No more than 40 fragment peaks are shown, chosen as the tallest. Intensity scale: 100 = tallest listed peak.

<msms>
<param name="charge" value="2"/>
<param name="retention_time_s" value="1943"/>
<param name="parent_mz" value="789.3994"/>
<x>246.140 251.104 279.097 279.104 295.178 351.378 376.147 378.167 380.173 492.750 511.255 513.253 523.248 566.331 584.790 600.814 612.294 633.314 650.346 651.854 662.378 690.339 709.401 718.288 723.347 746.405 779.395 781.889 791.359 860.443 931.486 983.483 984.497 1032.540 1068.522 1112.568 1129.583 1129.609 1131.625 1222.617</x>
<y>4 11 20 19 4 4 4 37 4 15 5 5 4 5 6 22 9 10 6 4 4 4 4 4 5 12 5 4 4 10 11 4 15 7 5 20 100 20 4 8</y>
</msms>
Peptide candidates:
* DYVAPTANLDQKDK: secure, 99%
Theoretical neutral mass: 1576.7733 Da; Share of listed intensity explained: 61%; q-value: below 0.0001; Order not fixed by the main ion series: D1-Y2, D10-K14
Annotation:
| m/z | ion |
|---|---|
| 633.314 | y5 |
| 746.405 | y6 |
| 860.443 | y7 |
| 931.486 | y8 |
| 1032.540 | y9 |
| 1129.583 | y10 |
| 600.814 | y11++ |
| 650.346 | y12++ |
| 279.097 | b2 |
| 378.167 | b3 |
| 1112.568 | y10-NH3 |
| 251.104 | a2 |
| 612.294 | internal PTANLD |

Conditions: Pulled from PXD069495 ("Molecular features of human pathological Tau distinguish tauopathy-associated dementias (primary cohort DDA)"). Sample species: Homo sapiens. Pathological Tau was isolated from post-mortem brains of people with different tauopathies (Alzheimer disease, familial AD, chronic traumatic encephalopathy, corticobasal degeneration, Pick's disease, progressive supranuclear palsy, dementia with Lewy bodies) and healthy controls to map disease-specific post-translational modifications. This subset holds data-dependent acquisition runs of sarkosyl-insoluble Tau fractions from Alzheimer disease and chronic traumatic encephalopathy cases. Recorded for this sample: material: cerebral cortex; clinical group: Alzheimer disease; extract: sarkosyl-insoluble fraction. The protease here was trypsin. Spectrometer: timsTOF Pro.